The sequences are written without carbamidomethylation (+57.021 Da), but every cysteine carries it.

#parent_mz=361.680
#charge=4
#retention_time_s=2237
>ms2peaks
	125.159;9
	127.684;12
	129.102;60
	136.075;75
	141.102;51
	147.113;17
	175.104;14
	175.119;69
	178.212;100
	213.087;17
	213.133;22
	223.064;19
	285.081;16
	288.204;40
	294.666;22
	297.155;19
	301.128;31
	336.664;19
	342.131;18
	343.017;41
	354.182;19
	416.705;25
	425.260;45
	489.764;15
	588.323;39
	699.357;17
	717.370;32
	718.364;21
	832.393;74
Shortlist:
1. QK(gg)GSPDEYHLR, 99%
PTMs: a diglycine remnant of ubiquitin on K2
Theoretical neutral mass: 1442.6902 Da
Cleavages seen: 6 of 10
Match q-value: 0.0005
Observed mass: 1442.691 Da
Order taken from the database: Q1-P5
Ions assigned: 175.119 y1; 288.204 y2; 425.260 y3; 213.133 y3(2+); 588.323 y4; 294.666 y4(2+); 717.370 y5; 832.393 y6; 416.705 y6(2+); 699.357 y5-H2O; 354.182 b2-NH3; 213.087 internal-PD; 301.128 internal-YH; 342.131 internal-PDE; 136.075 imm Y

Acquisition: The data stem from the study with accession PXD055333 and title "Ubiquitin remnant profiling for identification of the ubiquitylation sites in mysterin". Biological source: Homo sapiens. Recorded for this sample: strain: HEK293T; material: cells; genotype: mysterin RING finger and RZ finger mutant (H4014N/H4509A) overexpression; extract: K-ε-GG ubiquitin remnant peptide enrichment. Peptides were generated by digestion with trypsin. Setup: Orbitrap Fusion Lumos, HCD.